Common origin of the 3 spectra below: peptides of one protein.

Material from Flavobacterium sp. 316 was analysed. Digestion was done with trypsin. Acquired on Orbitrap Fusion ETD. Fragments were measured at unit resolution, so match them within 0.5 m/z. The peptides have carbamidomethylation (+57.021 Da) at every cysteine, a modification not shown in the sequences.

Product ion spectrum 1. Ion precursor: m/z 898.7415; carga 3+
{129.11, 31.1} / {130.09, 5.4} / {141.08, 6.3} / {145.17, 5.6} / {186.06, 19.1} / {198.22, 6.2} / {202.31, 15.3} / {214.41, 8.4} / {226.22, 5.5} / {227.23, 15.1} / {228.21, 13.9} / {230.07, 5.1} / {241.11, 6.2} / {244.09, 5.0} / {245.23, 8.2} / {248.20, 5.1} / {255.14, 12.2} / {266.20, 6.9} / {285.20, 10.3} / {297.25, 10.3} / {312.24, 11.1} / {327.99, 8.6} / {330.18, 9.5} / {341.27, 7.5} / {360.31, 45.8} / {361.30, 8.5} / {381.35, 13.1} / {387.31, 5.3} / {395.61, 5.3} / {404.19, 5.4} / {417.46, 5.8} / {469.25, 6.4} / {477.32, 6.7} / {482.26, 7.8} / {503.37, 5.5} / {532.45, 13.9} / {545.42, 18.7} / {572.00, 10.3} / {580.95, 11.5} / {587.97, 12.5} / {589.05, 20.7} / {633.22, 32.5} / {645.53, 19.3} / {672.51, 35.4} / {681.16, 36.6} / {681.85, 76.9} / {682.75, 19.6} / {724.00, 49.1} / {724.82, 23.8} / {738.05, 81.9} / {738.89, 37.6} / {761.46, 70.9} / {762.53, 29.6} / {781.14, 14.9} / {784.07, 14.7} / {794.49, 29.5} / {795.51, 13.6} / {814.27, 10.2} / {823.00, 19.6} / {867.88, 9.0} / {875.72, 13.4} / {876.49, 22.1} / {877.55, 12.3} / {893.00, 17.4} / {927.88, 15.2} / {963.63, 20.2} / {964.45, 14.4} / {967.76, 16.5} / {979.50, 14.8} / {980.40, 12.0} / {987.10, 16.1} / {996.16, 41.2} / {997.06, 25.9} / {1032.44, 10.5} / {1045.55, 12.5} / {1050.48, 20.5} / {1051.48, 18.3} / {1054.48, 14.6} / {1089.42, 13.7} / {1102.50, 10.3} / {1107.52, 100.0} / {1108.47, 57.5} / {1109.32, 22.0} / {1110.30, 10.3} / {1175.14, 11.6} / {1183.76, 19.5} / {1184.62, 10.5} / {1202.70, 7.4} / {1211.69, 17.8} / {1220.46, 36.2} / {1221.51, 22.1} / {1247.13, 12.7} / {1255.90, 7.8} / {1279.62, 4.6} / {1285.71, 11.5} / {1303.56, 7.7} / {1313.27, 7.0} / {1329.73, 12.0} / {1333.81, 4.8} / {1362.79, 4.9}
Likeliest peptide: AGGSGGSDDHRYSNLIGSSDGATGDRGK
Match confidence: firm
Annotated peaks: 129.11: b2, 186.06: b3, 255.14: b4-H2O, 312.24: b5-H2O, 330.18: b5, 360.31: y3, 361.30: y3 13C, 381.35: y8 2+, 387.31: b6, 482.26: y10 2+, 532.45: y5, 580.95: b12 2+, 589.05: b8, 633.22: y6, 645.53: b20 3+, 672.51: b14-H2O 2+, 681.16: b14 2+, 738.05: b15 2+, 761.46: y8, 762.53: y8 13C, 794.49: b16 2+, 823.00: b17 2+, 876.49: y9, 877.55: y9 13C, 893.00: p-H2O 3+, 927.88: y18 2+, 963.63: y10, 964.45: y10 13C, 967.76: b20 2+, 979.50: b11-H2O, 987.10: b21-H2O 2+ or y19-H2O 2+, 996.16: y19 2+ or b21 2+, 1032.44: y11-H2O, 1050.48: y11, 1089.42: y12-H2O, 1107.52: y12, 1108.47: y12 13C, 1211.69: y24 2+, 1220.46: y13, 1221.51: y13 13C, 1333.81: y14

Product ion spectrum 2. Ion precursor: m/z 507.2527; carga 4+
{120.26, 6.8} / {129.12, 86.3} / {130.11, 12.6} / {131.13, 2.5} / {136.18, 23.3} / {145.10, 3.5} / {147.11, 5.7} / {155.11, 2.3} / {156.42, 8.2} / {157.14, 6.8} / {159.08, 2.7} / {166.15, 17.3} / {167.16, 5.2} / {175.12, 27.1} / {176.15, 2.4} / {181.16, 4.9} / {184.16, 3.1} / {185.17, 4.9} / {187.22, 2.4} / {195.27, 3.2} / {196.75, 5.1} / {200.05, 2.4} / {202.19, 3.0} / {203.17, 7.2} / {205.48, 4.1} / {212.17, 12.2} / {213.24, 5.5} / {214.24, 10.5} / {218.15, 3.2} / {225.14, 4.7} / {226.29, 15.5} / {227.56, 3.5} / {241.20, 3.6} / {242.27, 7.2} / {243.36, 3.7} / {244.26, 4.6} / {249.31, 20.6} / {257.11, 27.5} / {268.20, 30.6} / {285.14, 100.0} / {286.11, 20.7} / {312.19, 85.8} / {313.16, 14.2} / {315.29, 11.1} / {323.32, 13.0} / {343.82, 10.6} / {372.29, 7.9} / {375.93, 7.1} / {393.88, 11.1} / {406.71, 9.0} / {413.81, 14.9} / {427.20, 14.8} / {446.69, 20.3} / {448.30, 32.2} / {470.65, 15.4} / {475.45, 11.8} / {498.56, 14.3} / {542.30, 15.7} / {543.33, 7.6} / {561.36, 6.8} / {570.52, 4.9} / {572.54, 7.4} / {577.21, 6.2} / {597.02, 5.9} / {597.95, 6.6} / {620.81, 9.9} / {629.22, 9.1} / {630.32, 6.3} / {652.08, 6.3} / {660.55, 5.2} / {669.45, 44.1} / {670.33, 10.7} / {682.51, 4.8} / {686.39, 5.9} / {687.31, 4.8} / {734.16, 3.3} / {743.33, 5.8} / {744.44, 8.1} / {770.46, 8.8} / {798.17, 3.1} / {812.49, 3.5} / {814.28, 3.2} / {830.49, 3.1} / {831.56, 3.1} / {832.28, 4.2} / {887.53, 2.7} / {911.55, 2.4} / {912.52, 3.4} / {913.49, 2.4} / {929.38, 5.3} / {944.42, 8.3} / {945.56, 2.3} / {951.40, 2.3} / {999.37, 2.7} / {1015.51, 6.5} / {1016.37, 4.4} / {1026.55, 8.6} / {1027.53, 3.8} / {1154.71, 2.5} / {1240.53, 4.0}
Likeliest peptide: FHYLKPPKAGGSGGSDDHR
Match confidence: firm
Annotated peaks: 136.18: immonium Y, 175.12: y1, 214.24: y3 2+, 257.11: a2, 285.14: b2, 312.19: y2, 315.29: y5 2+, 343.82: y6 2+, 393.88: b6 2+, 427.20: y3, 446.69: y14 3+, 448.30: b3, 542.30: y4, 570.52: b10 2+, 620.81: y13 2+, 629.22: y5, 669.45: y14 2+, 686.39: y6, 743.33: y7, 830.49: y8, 944.42: y10, 945.56: y10 13C, 1015.51: y11, 1016.37: y11 13C, 1240.53: y13

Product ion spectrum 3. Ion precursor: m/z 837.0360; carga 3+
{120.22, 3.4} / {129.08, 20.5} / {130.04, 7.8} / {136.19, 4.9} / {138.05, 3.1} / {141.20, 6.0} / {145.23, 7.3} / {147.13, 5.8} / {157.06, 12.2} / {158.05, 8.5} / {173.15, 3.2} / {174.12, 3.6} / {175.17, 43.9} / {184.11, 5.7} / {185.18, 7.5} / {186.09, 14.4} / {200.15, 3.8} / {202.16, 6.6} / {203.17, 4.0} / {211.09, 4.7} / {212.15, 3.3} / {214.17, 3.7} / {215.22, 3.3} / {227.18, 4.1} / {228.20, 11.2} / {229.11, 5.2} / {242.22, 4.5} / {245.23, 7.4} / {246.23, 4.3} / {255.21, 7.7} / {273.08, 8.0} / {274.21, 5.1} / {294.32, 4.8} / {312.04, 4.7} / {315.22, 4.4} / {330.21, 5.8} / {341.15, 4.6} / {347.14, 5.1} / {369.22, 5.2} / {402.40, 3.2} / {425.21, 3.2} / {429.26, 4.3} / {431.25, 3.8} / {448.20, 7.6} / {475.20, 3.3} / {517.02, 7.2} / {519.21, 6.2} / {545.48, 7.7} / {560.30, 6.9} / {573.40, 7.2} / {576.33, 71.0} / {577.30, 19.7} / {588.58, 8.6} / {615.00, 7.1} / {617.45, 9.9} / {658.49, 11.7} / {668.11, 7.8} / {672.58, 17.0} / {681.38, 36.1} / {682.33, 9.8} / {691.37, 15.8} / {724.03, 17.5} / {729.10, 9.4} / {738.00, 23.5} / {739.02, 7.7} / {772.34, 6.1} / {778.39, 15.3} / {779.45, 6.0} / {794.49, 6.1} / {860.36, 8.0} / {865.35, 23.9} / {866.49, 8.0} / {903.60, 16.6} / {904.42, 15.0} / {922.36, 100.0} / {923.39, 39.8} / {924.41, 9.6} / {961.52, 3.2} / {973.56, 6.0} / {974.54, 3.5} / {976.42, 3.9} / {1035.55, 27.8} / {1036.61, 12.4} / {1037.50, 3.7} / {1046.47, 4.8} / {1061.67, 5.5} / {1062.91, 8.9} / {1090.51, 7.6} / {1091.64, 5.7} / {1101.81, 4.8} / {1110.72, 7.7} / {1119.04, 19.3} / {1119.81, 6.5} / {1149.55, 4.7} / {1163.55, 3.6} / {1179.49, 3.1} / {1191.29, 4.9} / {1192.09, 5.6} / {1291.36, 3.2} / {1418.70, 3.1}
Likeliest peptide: AGGSGGSDDHRYSNLIGSSDGATGDR
Match confidence: firm
Annotated peaks: 129.08: b2, 136.19: immonium Y, 157.06: y1-H2O, 174.12: y3 2+, 175.17: y1, 186.09: b3, 255.21: b4-H2O, 273.08: b4, 347.14: y3, 369.22: b6-H2O, 431.25: y4-NH3, 448.20: y4, 519.21: y5, 576.33: y6, 577.30: y6 13C, 672.58: b14-H2O 2+, 681.38: b14 2+, 691.37: y7, 729.10: b15-H2O 2+, 738.00: b15 2+, 778.39: y8, 779.45: y8 13C, 865.35: y9, 903.60: y17 2+, 922.36: y10, 923.39: y10 13C, 1035.55: y11, 1036.61: y11 13C, 1090.51: y21 2+, 1119.04: y22 2+

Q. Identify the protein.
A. Pectate lyase (SAMN02927916_1365, A0ABY0LHB7, Flavobacterium anhuiense).

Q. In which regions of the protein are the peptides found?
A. FHYLKPPKAGGSGGSDDHR (209-227), AGGSGGSDDHRYSNLIGSSDGATGDR (217-242), AGGSGGSDDHRYSNLIGSSDGATGDRGK (217-244).

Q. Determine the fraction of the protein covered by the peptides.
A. 36 out of 372 residues (10%).